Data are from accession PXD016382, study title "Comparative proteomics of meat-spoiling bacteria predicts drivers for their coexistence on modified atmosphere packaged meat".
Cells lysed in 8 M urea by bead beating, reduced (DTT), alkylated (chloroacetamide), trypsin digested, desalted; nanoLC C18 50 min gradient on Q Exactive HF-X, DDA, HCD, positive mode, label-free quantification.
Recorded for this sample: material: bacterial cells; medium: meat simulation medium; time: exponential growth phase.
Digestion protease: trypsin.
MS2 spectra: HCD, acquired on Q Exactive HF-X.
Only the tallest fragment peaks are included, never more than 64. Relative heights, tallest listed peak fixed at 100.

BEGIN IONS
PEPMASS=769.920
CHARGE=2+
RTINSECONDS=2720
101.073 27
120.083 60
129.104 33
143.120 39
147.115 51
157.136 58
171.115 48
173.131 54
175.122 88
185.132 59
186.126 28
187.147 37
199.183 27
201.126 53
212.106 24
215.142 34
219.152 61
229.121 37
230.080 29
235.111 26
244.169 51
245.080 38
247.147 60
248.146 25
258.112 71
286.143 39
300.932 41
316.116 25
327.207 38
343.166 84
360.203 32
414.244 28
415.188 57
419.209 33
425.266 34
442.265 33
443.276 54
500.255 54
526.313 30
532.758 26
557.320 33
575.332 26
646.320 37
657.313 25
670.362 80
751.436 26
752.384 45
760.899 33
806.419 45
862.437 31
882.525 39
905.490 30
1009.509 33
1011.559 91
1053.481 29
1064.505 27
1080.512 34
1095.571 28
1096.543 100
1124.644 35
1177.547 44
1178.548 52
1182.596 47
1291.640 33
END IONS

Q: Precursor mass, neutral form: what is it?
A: 1537.825 Da, obtained as 2 × (m/z − 1.00728).

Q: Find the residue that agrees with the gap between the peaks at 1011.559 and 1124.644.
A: The observed gap, 113.085, agrees with the residue mass of leucine or isoleucine (L/I), 113.084.

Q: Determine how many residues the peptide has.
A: The peptide is 14 residues long.

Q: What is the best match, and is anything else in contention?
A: VADEIEIVGIHDTK (99%)

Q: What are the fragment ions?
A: 129.104: y1-H2O+, 143.120: a2+, 147.115: y1+, 171.115: b2+, 286.143: b3+, 316.116: ADE internal, 415.188: b4+, 500.255: y4+, 657.313: b6+, 670.362: y6+, 752.384: b7-H2O+, 882.525: y8+, 1011.559: y9+, 1124.644: y10+

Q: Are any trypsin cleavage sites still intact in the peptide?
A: Zero missed sites.

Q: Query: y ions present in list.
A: y1, y4, y6, y8, y9 and y10.

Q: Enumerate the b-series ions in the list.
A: b2, b3, b4 and b6.

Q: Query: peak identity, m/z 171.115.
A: m/z: 171.115 | Ion: b2+ | Description: the first 2 residues (VA), charge 1+